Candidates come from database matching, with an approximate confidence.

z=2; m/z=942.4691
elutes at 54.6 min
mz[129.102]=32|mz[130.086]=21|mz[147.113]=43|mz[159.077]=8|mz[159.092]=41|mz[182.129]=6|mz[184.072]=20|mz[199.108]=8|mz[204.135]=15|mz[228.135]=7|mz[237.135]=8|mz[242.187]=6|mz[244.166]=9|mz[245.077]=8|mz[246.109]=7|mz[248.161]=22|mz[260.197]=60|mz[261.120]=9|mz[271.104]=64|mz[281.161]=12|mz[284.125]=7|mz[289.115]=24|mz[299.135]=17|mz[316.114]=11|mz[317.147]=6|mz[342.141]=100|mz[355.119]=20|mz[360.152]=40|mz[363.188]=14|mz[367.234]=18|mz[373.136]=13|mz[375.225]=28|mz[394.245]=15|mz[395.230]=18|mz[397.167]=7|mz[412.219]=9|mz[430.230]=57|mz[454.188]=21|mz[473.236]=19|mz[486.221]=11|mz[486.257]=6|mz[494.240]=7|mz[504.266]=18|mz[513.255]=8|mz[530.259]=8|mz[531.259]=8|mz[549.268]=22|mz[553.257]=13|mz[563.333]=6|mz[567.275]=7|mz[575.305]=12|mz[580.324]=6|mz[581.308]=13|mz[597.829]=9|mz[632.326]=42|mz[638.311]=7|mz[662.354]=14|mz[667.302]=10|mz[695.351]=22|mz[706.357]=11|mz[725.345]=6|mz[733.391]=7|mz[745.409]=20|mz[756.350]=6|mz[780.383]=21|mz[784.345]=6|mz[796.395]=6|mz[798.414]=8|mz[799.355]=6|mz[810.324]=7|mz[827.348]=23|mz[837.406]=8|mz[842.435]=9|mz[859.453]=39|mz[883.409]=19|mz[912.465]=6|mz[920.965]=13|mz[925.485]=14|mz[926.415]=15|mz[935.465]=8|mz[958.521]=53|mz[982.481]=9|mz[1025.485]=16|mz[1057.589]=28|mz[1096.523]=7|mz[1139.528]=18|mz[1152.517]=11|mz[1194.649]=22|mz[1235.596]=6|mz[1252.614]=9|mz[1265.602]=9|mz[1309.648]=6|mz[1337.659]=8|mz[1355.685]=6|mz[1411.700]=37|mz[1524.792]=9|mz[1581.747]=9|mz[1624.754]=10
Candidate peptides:
1. [Carbamyl]-SASAIGC[Carbamidomethyl]HVVNIGAEDLK | secure
Formula: C78H130N24O28S; Monoisotopic mass: 1882.9207 Da; Error: +1.6 ppm; Source protein: Plastin-2 (LCP1, P13796); Measured neutral mass: 1882.924 Da; Residues the ladder does not order: S1-S3
Annotated peaks: 129.10 [y1-H2O] | 130.09 [y1-NH3] | 147.11 [y1] | 159.08 [internal-AS] | 184.07 [b2-H2O] | 228.14 [internal-NI] | 237.14 [internal-HV] | 242.19 [y2-H2O] | 245.08 [internal-ED] | 260.20 [y2] | 261.12 [a3] | 271.10 [b3-H2O] | 289.12 [b3] | 316.11 [internal-AED] | 342.14 [b4-H2O] | 355.12 [internal-GC[Carbamidomethyl]H] | 360.15 [b4] | 373.14 [internal-GAED] | 375.23 [y3] | 397.17 [internal-C[Carbamidomethyl]HV] | 454.19 [internal-GC[Carbamidomethyl]HV] | 473.24 [b5] | 486.26 [y4-H2O] | 504.27 [y4] | 530.26 [b6] | 575.31 [y5] | 597.83 [y11^2] | 632.33 [y6] | 706.36 [y13^2] | 745.41 [y7] | 798.41 [y15^2] | 799.36 [a8] | 827.35 [b8] | 859.45 [y8] | 926.42 [b9] | 958.52 [y9] | 1025.49 [b10] | 1057.59 [y10] | 1139.53 [b11] | 1194.65 [y11] | 1235.60 [b12-NH3] | 1252.61 [b12] | 1337.66 [y12-NH3] | 1411.70 [y13] | 1524.79 [y14] | 1624.75 [b16]

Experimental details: Sample source (organism): Homo sapiens. Conditions of this sample: clinical group: histologically normal; time: adult; material: CD4+ T cells; extract: basic reversed-phase peptide fractionation; method: basic reversed-phase fractionation, LTQ Orbitrap Elite; fraction: 06. Fragmentation was done with HCD.